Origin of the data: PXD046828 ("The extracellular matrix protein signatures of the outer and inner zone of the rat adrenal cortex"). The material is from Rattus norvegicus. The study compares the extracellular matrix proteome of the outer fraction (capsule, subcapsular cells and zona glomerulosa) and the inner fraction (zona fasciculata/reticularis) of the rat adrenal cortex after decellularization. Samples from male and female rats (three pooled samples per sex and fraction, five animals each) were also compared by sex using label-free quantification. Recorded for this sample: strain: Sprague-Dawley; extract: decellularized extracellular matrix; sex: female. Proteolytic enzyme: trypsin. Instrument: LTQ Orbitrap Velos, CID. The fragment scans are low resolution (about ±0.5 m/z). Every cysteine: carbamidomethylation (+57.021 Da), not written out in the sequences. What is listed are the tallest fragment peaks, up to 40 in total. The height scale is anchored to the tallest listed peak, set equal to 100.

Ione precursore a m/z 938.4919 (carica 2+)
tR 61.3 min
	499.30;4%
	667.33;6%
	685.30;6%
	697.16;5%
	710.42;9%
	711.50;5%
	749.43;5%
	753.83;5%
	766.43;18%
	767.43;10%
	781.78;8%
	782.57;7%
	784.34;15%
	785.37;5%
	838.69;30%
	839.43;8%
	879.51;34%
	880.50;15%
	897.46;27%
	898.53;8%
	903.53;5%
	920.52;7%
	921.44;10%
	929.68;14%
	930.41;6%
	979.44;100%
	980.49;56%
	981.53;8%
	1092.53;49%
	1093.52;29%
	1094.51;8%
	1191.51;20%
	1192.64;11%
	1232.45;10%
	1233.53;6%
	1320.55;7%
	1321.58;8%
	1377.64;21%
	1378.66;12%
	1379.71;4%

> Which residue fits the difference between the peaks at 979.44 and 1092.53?
Observed difference: 113.09. Matching residue: leucine or isoleucine (L/I). Residue mass: 113.08.

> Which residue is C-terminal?
Lysine [K].

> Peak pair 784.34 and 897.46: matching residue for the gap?
The gap equals 113.12 and corresponds to leucine or isoleucine (L/I), which has a residue mass of 113.08.

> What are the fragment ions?
m/z 979.44: y9
m/z 980.49: y9+i
m/z 1092.53: y10
m/z 879.51: b9-H2O
m/z 838.69: y16²⁺
m/z 1093.52: y10+i
m/z 897.46: b9
m/z 1377.64: y13
m/z 1191.51: y11
m/z 766.43: b8-H2O
m/z 880.50: b9-H2O+i
m/z 784.34: b8
m/z 929.68: p-H2O²⁺
m/z 1378.66: y13+i
m/z 1192.64: y11+i
m/z 710.42: y6
m/z 898.53: b9+i
m/z 781.78: y15²⁺
m/z 1320.55: y12
m/z 667.33: b7-H2O
m/z 685.30: b7
m/z 753.83: y14²⁺
m/z 711.50: y6+i
m/z 785.37: b8+i
m/z 499.30: b5

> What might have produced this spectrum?
TVLGQGEVLPTAFEASEK
Assignment confidence: 99%

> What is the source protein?
Tubulointerstitial nephritis antigen-like (Tinagl1, Q9EQT5), residues 194 to 211.

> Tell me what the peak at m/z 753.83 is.
You are looking at y14²⁺ at m/z 753.83, which corresponds to the last 14 residues (QGEVLPTAFEASEK), charge 2+.

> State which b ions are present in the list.
b5, b7, b8 and b9.

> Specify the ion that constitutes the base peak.
m/z 979.44 is labelled y9, which refers to the last 9 residues (PTAFEASEK), charge 1+.